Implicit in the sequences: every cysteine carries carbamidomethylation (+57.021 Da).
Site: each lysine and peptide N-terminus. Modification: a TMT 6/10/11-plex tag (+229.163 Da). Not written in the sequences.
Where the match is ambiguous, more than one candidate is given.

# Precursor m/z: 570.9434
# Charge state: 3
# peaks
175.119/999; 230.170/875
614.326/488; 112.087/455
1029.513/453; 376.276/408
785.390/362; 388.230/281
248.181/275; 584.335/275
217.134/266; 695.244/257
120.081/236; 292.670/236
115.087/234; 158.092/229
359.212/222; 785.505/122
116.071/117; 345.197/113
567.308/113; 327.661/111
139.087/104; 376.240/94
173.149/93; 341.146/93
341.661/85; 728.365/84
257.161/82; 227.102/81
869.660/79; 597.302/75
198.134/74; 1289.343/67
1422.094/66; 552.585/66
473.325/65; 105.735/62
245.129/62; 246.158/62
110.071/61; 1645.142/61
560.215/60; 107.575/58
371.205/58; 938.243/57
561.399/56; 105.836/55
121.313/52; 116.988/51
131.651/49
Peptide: ERS[Phospho]PFGNPENVR
Reliability: 99%
Modified residues: phosphorylation on S3; Chemical formula: C67[13C]4H113N21[15N]O25P; Calculated monoisotopic mass: 1709.8089 Da; Share of listed intensity explained: 66%; Bond coverage: 7 of 11; From protein: Dedicator of cytokinesis protein 6 (DOCK6, Q96HP0); Taxon: Homo sapiens; Measured neutral mass: 1709.808 Da; Residues whose order the peaks leave open: R2-S3, P4-F5, P8-E9, N10-V11
Peak identities: 112.087 -> R-NH3 immonium, 120.081 -> F immonium, 158.092 -> y1-NH3, 175.119 -> y1, 217.134 -> int. PF-CO, 227.102 -> int. PE, 230.170 -> whole tag, 245.129 -> int. PF, 257.161 -> y2-NH3, 292.670 -> b3-H3PO4 2+, 341.146 -> int. NPE, 341.661 -> b3 2+, 359.212 -> b1, 371.205 -> y3-NH3, 388.230 -> y3, 584.335 -> b3-H3PO4, 597.302 -> y5-NH3, 614.326 -> y5, 728.365 -> y6, 785.390 -> y7, 1029.513 -> y9

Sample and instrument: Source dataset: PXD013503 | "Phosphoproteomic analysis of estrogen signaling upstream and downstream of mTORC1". The analysed material came from Homo sapiens. Sample details: strain: MCF-7; material: cells; mixed conditions: estrogen; estrogen plus rapamycin. Data acquired on Q Exactive.